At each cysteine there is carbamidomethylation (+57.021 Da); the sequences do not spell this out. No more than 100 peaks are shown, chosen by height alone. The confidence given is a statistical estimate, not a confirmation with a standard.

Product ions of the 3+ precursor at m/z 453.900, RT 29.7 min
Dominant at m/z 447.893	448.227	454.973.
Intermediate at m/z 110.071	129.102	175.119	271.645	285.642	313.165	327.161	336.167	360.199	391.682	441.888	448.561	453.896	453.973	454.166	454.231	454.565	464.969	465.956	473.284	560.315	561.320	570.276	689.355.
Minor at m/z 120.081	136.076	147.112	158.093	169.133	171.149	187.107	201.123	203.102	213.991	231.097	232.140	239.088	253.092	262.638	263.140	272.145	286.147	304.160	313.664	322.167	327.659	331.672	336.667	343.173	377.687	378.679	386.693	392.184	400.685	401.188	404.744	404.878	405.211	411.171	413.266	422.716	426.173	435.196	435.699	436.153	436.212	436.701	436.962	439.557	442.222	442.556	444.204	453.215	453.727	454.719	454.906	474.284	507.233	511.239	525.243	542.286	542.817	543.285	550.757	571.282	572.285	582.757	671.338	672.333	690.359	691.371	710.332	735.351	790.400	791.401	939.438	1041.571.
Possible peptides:
* ERFHTESLQGR, probability 90%
Molecular formula: C57H90N20O19
Bonds covered: 8 of 10
Source protein: Protein HEXIM2 (HEXIM2, Q96MH2)
Observed mass: 1358.678 Da
Residues whose order the peaks leave open: E1-R2, F3-H4
Interpreted peaks: immonium H = 110.071; immonium F = 120.081; y1-NH3 = 158.093; y1 = 175.119; int. SL = 201.123; int. TE-CO = 203.102; int. TE = 231.097; y2 = 232.140; b4 2+ = 285.642; b2 = 286.147; b5-H2O 2+ = 327.161; b5 2+ = 336.167; b5 2+ isotope = 336.667; y3-NH3 = 343.173; y3 = 360.199; y7-H2O 2+ = 386.693; b6-H2O 2+ = 391.682; b6-H2O 2+ isotope = 392.184; b6 2+ = 400.685; b6 2+ isotope = 401.188; b7-H2O 2+ = 435.196; b7-H2O 2+ isotope = 435.699; b7 2+ = 444.204; prec-H2O 3+ = 447.893; prec-H2O 3+ isotope = 448.227; prec-H2O 3+ 2nd isotope = 448.561; prec 3+ = 453.896; prec 3+ isotope = 454.231; prec 3+ 2nd isotope = 454.565; y4 = 473.284; y4 isotope = 474.284; a4 = 542.286; y5 = 560.315; y5 isotope = 561.320; b4 = 570.276; b4 isotope = 571.282; b4 2nd isotope = 572.285; y6-H2O = 671.338; y6-NH3 = 672.333; y6 = 689.355; y6 isotope = 690.359; y7 = 790.400; y7 isotope = 791.401

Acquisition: The biological material was derived from Homo sapiens. Fragmentation type: HCD.